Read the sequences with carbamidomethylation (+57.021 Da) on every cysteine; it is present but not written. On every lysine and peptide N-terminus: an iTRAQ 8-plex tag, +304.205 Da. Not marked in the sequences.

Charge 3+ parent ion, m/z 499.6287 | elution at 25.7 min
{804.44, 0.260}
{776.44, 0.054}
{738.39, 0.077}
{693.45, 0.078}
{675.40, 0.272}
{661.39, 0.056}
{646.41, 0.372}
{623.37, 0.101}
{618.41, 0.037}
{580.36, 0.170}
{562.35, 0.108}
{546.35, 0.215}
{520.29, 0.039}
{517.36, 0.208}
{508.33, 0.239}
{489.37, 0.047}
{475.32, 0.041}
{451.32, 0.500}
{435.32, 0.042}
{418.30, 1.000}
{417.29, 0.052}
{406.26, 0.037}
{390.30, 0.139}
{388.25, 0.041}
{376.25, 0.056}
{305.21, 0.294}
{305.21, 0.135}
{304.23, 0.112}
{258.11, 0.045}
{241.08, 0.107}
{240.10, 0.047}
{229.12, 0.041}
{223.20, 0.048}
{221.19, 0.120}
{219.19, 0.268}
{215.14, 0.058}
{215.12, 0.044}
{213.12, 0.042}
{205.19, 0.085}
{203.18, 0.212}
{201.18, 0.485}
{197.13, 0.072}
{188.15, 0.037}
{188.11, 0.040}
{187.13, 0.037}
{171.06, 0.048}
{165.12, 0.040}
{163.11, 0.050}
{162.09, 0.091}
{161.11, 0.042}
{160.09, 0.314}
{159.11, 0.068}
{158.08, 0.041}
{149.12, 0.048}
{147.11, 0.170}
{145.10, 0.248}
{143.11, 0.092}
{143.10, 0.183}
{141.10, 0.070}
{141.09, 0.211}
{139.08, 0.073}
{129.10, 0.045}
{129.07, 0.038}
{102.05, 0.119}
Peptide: IQEELEK
Match probability: 45%
Runners-up: LQEELEK (prob. 45%)
These differ only by I and L, which have the same mass.
Interpreted peaks (best match): y1+ 451.32 | y2+ 580.36 | b1+ 418.30 | b2+ 546.35 | b3+ 675.40 | b4+ 804.44 | y2-H2O+ 562.35 | a1+ 390.30 | a4+ 776.44 | immonium E 102.05 | whole tag 305.21

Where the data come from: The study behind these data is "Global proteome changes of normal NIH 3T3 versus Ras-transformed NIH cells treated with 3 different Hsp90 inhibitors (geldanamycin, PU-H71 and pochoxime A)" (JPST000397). The biological source of the sample is Mus musculus. Conditions of this sample: material: cultured fibroblast cells; time: 24 h treatment; medium: DMEM with 10% fetal bovine serum; mixed in run: normal NIH-3T3 and Ras-transformed NIH-3T3 cells treated with vehicle (DMSO), geldanamycin, PU-H71 or pochoxime A. The enzyme used for digestion was trypsin. Recorded on TripleTOF 5600.